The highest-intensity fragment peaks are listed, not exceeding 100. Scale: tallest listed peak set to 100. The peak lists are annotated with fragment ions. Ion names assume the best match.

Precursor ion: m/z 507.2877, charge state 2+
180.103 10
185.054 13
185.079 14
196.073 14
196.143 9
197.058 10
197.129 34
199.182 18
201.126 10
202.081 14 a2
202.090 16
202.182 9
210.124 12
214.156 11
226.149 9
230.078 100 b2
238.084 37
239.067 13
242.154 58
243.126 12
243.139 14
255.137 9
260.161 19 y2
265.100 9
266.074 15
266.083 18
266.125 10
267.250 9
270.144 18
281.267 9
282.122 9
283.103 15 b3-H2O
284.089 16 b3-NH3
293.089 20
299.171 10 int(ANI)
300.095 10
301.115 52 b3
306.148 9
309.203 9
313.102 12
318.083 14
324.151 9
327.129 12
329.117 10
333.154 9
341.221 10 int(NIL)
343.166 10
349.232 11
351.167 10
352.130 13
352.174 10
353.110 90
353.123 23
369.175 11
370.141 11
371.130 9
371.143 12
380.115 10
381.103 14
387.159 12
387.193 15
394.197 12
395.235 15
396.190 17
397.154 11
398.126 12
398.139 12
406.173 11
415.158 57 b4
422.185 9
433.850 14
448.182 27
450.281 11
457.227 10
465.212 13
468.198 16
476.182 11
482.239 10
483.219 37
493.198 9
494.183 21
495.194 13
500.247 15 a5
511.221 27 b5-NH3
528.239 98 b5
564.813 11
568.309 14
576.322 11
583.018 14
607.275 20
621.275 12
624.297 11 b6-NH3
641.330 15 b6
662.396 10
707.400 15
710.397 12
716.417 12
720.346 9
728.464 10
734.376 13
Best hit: DNANILLQI
Estimated confidence: 99%
Next best: -
Elemental formula: C44H76N12O15; Share of listed intensity explained: 27%; Backbone bonds with an ion: 6 of 8; Measured neutral mass: 1012.561 Da; Stretches of unproven order: D1-N2, Q8-I9

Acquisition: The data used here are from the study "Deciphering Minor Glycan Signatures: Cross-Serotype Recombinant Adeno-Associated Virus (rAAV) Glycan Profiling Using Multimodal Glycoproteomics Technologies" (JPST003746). Recorded for this sample: organism: adeno-associated virus (recombinant vector); strain: AAV serotype 5; material: purified recombinant AAV vector preparation. The protein sample was treated with Asp-N for digestion. These spectra were measured on timsTOF fleX MALDI-2.